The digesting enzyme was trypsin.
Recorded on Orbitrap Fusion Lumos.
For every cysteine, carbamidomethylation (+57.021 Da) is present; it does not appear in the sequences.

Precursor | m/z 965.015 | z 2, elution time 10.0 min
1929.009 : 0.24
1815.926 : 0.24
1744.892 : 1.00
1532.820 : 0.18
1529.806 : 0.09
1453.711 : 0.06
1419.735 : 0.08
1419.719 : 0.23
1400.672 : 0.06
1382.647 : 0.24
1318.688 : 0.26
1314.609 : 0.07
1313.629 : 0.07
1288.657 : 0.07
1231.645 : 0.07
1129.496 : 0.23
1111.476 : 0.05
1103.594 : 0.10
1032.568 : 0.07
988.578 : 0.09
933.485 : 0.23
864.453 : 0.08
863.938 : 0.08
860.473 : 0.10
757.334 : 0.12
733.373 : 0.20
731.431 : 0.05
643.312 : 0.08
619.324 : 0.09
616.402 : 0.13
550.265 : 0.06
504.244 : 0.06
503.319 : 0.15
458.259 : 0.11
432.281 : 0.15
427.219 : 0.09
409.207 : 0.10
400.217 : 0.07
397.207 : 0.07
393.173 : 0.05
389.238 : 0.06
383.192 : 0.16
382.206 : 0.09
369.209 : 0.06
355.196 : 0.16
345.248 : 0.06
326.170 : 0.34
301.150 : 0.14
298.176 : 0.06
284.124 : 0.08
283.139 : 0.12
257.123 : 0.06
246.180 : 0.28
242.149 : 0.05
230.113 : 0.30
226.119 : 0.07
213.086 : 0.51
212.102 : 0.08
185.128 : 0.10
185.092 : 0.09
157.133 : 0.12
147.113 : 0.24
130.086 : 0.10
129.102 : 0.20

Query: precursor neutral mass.
Take the m/z, subtract 1.00728, multiply what remains by 2, and you get 1928.015 Da.

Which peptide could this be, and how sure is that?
{"IAPDLTSQDKEDIASVVK": 0.99}

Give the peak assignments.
{"y1": 147.113, "y2": 246.180, "y3": 345.248, "y4": 432.281, "y5": 503.319, "y6": 616.402, "y7": 731.431, "y8": 860.473, "y9": 988.578, "y10": 1103.594, "y11": 1231.645, "y12": 1318.688, "y13": 1419.735, "y14": 1532.820, "y16": 1744.892, "y17": 1815.926, "b2": 185.128, "b4": 397.207, "b12": 1313.629, "y1-H2O": 129.102, "y1-NH3": 130.086, "y16-H2O(2+)": 863.938, "y16-NH3(2+)": 864.453, "a2": 157.133, "parent": 1929.009, "internal PD-CO": 185.092, "internal PD": 213.086, "internal APD": 284.124, "internal PDL": 326.170, "internal PDLT": 427.219}

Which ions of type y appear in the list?
y1, y2, y3, y4, y5, y6, y7, y8, y9, y10, y11, y12, y13, y14, y16 and y17.